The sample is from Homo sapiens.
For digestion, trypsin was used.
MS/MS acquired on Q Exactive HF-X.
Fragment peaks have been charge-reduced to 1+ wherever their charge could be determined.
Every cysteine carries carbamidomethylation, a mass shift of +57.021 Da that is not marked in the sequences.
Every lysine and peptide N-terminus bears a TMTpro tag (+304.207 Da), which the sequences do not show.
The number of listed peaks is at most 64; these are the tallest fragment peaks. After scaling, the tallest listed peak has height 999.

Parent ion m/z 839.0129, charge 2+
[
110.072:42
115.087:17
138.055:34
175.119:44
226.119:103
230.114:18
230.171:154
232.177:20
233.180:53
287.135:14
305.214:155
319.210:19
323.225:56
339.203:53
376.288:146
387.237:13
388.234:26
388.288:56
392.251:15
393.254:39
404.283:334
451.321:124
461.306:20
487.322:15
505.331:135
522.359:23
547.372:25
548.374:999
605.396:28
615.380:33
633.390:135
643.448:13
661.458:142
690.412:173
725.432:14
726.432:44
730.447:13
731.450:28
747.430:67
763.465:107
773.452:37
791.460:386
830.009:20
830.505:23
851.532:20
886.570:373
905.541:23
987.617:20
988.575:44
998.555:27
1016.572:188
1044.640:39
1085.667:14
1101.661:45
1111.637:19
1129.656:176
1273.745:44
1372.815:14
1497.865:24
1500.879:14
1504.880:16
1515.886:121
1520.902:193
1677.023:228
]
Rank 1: VTQGTPQLPK
How sure: almost certain
Modified residues: only the fixed ones
Precursor mass error: -0.3 ppm
Explained intensity: 78%
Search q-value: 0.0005
Observed mass: 1676.011 Da
Order taken from the database: P6-Q7
Annotation: internal-PQ 226.119 | internal-TQ 230.114 | internal-TQG 287.135 | tag ion 305.214 | internal-PQL 339.203 | a1 376.288 | b1 404.283 | y1 451.321 | b2-H2O 487.322 | b2 505.331 | y2 548.374 | a3 605.396 | b3-H2O 615.380 | b3 633.390 | y3-H2O 643.448 | y3 661.458 | b4 690.412 | a5 763.465 | b5-H2O 773.452 | b5 791.460 | parent-H2O++ 830.009 | parent-NH3++ 830.505 | y5 886.570 | y6 987.617 | a7 988.575 | b7-H2O 998.555 | b7 1016.572 | y7 1044.640 | a8 1101.661 | b8-H2O 1111.637 | b8 1129.656 | y9 1273.745 | parent 1677.023